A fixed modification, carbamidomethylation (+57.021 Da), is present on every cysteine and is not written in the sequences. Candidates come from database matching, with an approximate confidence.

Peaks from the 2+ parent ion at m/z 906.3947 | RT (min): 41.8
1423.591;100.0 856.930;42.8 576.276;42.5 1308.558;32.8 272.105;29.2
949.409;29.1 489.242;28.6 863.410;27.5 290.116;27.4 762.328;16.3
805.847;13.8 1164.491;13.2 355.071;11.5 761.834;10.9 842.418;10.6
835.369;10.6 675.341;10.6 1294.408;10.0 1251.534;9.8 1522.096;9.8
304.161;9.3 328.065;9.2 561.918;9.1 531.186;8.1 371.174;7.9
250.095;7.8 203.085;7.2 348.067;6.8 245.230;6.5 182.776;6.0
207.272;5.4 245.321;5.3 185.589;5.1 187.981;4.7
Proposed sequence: MASVN[Deamidated]GSSQNCVSGQER
Posterior probability: 98%
PTMs: deamidation on N5
Theoretical neutral mass: 1810.7574 Da
Error: +9.6 ppm
Bonds covered: 12 of 16
Protein: Exportin-6 (XPO6, Q96QU8)
Species: Homo sapiens
Residues whose order the peaks leave open: M1-A2, S8-Q9, G14-Q15, E16-R17
Fragment ions: {"203.085": "b2+", "272.105": "b3-H2O+", "290.116": "b3+", "304.161": "y2+", "371.174": "b4-H2O+", "489.242": "y4+", "576.276": "y5+", "675.341": "y6+", "761.834": "y14++", "835.369": "y7+", "949.409": "y8+", "1164.491": "y10+", "1251.534": "y11+", "1308.558": "y12+", "1423.591": "y13+"}

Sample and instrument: Sampled organism(s): Homo sapiens. The sample: material: cell lysate tryptic digest; method: 1D RP UHPLC-MS/MS, 600 min gradient. The protease used was trypsin. Fragmentation method: HCD.